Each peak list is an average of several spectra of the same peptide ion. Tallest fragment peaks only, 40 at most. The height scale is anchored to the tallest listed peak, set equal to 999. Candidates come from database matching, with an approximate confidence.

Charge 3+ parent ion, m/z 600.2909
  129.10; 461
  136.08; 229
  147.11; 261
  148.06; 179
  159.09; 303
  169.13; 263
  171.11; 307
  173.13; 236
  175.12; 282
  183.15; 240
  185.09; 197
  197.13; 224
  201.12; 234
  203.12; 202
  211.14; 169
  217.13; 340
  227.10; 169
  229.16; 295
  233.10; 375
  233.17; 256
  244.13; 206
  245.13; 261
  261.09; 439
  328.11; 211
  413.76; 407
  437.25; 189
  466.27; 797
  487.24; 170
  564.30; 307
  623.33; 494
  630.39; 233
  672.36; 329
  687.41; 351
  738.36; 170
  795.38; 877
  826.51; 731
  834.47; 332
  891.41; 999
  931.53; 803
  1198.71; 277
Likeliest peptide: YRMLPDDIGDWYVR
Assignment confidence: 99%
Next best: n/a
Monoisotopic mass: 1797.8508 Da | Intensity explained: 29% | Organism: Escherichia coli
Identified fragments: 891.41 b7; 795.38 y6; 623.33 y4; 564.30 b4; 159.09 W immonium; 175.12 y1; 136.08 Y immonium; 328.11 int. PDD; 437.25 y3; 738.36 y5

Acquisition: The sample is from Escherichia coli. Fragmentation: HCD.